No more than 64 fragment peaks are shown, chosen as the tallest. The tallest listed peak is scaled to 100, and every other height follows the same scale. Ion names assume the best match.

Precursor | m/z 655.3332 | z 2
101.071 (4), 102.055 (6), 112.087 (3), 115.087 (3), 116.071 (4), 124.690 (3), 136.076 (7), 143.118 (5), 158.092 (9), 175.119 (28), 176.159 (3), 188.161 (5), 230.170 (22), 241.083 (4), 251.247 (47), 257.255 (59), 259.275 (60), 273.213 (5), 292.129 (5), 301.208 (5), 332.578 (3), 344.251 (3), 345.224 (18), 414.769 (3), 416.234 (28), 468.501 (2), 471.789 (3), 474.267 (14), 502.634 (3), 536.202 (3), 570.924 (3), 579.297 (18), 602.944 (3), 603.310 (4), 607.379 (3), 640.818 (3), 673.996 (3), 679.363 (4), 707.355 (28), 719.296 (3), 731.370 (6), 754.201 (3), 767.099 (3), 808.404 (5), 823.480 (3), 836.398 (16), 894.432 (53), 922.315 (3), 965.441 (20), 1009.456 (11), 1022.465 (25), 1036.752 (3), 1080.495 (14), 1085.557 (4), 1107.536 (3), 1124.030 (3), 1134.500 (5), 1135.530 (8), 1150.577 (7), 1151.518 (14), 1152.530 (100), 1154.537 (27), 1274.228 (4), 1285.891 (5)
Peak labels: 175.119 (y1), 345.224 (y3), 474.267 (y4), 603.310 (y5), 731.370 (y6), 894.432 (y7), 1009.456 (y8), 301.208 (b1), 416.234 (b2), 579.297 (b3), 707.355 (b4), 836.398 (b5), 965.441 (b6), 1022.465 (b7), 158.092 (y1-NH3), 273.213 (a1), 679.363 (a4), 808.404 (a5), 536.202 (internal DYQE), 101.071 (imm Q), 102.055 (imm E), 112.087 (imm R-NH3), 136.076 (imm Y), 230.170 (tag ion)
First choice: (tmt)-ADYQEEGLR - 99%
Chemical formula: C53[13C]4H89N14[15N]O20
Calculated monoisotopic mass: 1308.6513 Da
Share of listed intensity explained: 44%
Backbone bonds with an ion: 8 of 8
Protein: Actin-related protein 2 (MGAL_10B061565, A0A8B6EGI0)
Position in protein: 376-384
Species: Mytilus galloprovincialis
Order not shown by the fragments: none

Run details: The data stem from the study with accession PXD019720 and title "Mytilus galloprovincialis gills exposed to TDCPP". Organism(s): Mytilus galloprovincialis. Sample conditions: run type: fraction series; material: gills; mixed conditions: control, solvent control (acetone) and TDCPP 10 µg/L at 7 and 28 days; extract: high pH reversed-phase peptide fraction; fraction: fraction 1. Protease: trypsin. Acquisition instrument: LTQ Orbitrap Elite.